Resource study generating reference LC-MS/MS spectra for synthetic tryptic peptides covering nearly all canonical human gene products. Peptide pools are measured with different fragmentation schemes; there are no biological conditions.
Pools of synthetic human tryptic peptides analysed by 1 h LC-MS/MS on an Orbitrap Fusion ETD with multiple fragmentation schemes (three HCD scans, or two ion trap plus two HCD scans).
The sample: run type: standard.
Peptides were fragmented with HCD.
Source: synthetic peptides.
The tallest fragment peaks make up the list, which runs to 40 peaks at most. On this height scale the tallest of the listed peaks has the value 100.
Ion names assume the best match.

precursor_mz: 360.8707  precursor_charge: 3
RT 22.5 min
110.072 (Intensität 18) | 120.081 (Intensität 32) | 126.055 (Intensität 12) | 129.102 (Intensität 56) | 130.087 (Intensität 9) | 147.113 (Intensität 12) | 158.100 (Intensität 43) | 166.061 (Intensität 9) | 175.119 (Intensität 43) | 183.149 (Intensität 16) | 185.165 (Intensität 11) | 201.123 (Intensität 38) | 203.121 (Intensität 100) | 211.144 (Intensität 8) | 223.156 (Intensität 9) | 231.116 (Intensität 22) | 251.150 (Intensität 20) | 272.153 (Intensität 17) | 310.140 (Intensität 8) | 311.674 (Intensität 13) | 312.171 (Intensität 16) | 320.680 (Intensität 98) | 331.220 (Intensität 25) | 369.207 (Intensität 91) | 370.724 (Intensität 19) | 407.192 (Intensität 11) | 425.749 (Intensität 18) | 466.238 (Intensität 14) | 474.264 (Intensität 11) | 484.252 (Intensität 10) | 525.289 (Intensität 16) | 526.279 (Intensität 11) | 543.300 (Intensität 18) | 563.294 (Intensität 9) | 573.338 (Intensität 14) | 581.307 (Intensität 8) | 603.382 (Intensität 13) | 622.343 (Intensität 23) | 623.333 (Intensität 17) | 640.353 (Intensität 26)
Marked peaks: 175.119 y1, 331.220 y2, 543.300 y4, 272.153 y4++, 640.353 y5, 320.680 y5++, 369.207 y6++, 425.749 y7++, 231.116 b2, 525.289 y4-H2O, 526.279 y4-NH3, 622.343 y5-H2O, 623.333 y5-NH3, 311.674 y5-H2O++, 312.171 y5-NH3++, 203.121 a2, 183.149 LP-CO internal, 211.144 LP internal, 310.140 PPD internal, 407.192 PPPD internal, 466.238 PPDR internal, 563.294 PPPDR internal
Call: MVLPPPDRR, probability 0.99
Modifications: none
Error: -0.7 ppm
Matched intensity: 64%
Backbone bonds with an ion: 6 of 8
Observed mass: 1079.590 Da
Order not fixed by the main ion series: M1-V2, P6-D7